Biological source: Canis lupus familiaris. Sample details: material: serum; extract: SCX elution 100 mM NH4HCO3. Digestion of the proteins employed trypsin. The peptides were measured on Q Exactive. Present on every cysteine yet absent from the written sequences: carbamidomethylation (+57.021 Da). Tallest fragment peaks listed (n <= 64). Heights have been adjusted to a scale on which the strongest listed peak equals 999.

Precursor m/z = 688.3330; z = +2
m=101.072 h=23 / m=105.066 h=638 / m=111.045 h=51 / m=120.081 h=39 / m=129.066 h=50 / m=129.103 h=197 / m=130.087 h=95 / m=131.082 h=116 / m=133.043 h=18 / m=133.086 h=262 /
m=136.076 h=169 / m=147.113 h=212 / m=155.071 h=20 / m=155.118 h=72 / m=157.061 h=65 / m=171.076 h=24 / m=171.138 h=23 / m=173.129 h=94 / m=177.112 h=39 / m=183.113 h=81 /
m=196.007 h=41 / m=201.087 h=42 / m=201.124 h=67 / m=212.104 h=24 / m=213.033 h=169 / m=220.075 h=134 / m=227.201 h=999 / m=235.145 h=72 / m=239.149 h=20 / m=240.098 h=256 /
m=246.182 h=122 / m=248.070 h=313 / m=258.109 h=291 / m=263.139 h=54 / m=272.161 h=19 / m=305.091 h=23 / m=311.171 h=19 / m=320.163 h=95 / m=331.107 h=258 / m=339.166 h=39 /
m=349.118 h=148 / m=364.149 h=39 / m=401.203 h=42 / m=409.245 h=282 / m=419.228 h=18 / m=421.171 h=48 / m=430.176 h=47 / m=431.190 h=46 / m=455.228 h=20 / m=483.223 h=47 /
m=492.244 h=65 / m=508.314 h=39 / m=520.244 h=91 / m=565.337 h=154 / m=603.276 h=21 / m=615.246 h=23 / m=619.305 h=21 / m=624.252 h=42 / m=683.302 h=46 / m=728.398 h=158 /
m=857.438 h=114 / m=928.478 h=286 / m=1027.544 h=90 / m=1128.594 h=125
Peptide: SCTVAEYGVYVK
Match confidence: 99%
PTMs: only the fixed ones; Molecular formula: C61H94N14O20S; Calculated monoisotopic mass: 1374.6490 Da; Precursor error: +1.8 ppm; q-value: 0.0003; Measured neutral mass: 1374.651 Da; Order taken from the database: S1-C2
Interpreted peaks: 248.070 b2; 928.478 y8; 409.245 y3; 331.107 b3-H2O; 147.113 y1; 129.103 y1-H2O; 136.076 immonium Y; 728.398 y6; 565.337 y5; 349.118 b3; 220.075 a2; 1128.594 y10; 246.182 y2; 857.438 y7; 130.087 y1-NH3; 320.163 YGV internal; 1027.544 y9; 421.171 AEYG internal; 430.176 b4-H2O; 483.223 YGVY internal; 401.203 TVAE internal; 364.149 AEY internal; 508.314 y4; 272.161 TVA internal; 133.043 immonium C(cam); 419.228 GVYV internal